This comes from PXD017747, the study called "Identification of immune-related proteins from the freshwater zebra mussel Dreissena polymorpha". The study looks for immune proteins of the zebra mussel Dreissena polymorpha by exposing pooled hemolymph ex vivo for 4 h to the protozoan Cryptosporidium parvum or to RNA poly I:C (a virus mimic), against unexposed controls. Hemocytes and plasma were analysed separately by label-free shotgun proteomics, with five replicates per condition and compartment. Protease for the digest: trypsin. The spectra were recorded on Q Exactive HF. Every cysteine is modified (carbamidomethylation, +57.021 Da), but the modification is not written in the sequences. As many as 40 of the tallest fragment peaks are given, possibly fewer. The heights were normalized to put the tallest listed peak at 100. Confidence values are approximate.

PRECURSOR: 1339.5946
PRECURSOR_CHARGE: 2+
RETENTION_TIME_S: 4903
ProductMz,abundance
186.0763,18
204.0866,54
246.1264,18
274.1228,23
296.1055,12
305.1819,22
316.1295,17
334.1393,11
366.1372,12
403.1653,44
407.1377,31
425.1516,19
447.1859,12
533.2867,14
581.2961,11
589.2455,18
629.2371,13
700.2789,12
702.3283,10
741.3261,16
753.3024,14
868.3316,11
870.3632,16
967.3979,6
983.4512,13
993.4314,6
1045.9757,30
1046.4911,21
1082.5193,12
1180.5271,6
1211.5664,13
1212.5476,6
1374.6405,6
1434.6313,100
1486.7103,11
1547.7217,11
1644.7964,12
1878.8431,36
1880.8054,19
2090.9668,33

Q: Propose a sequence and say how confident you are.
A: YTCYPGYEASFKEVIECFETGK
How sure: firm

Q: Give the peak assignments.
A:
403.17: internal-IEC
2090.97: y18
407.14: b3-H2O
1045.98: y18++
305.18: y3
425.15: b3
870.36: y7
741.33: y6
983.45: y8
1211.57: y10
1644.80: y14
1082.52: y9
447.19: internal-PGYE
581.30: y5
1486.71: y12